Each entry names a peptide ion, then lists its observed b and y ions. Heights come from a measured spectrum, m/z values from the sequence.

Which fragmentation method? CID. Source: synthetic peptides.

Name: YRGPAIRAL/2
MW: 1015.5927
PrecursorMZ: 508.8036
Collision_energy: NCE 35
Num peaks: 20
203.139 5 y2
272.184 1 y5(2+)
320.172 33 b2
329.687 3 b6(2+)
349.221 3 y7(2+)
359.240 7 y3
377.193 10 b3
407.738 48 b7(2+)
427.272 9 y8(2+)
443.256 56 b8(2+)
472.324 8 y4
474.246 3 b4
543.361 3 y5
545.283 11 b5
640.414 20 y6
658.367 18 b6
697.436 100 y7
814.468 1 b7
853.537 1 y8
885.505 4 b8

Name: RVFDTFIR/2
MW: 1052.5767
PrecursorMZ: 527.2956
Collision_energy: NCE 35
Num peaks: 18
175.119 8 y1
256.177 1 b2
268.663 1 y4(2+)
288.203 1 y2
310.164 1 b5(2+)
383.698 1 b6(2+)
403.245 2 b3
435.271 1 y3
440.240 1 b7(2+)
449.245 1 y7(2+)
518.272 100 b4
536.319 73 y4
619.320 3 b5
651.346 2 y5
766.388 12 b6
798.414 6 y6
879.472 15 b7
897.483 9 y7

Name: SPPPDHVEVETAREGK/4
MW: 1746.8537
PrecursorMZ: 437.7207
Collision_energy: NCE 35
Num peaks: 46
147.113 1 y1
167.092 1 y3(2+)
185.092 4 b2
187.443 1 y5(3+)
204.134 1 y2
221.126 1 y6(3+)
245.143 1 y4(2+)
264.140 1 y7(3+)
280.661 1 y5(2+)
282.145 1 b3
297.163 1 y8(3+)
316.145 1 b6(2+)
331.185 1 y6(2+)
333.177 1 y3
340.177 1 y9(3+)
365.680 1 b7(2+)
373.200 1 y10(3+)
379.198 1 b4
395.706 1 y7(2+)
418.886 1 y11(3+)
430.201 1 b8(2+)
445.241 1 y8(2+)
457.228 1 y12(3+)
472.569 1 b13(3+)
479.735 1 b9(2+)
489.278 1 y4
489.579 6 y13(3+)
494.225 1 b5
509.762 2 y9(2+)
521.930 100 y14(3+)
544.256 1 b10(2+)
554.281 2 y15(3+)
559.296 1 y10(2+)
560.315 1 y5
594.780 1 b11(2+)
627.826 1 y11(2+)
630.299 1 b12(2+)
631.283 1 b6
661.363 1 y6
685.339 1 y12(2+)
733.865 1 y13(2+)
782.392 1 y14(2+)
790.405 1 y7
859.394 1 b8
889.474 1 y8
1018.516 1 y9

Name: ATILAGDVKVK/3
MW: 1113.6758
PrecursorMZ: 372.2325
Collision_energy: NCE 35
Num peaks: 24
147.113 1 y1
173.092 16 b2
187.642 1 y3(2+)
237.176 11 y4(2+)
246.181 1 y2
286.176 2 b3
294.689 1 y5(2+)
323.200 5 y6(2+)
358.719 13 y7(2+)
374.276 1 y3
399.260 3 b4
415.261 39 y8(2+)
470.297 2 b5
471.803 100 y9(2+)
484.792 1 b10(2+)
522.327 10 y10(2+)
527.319 3 b6
588.372 1 y5
642.346 1 b7
645.393 1 y6
716.430 3 y7
741.414 1 b8
829.514 1 y8
869.509 1 b9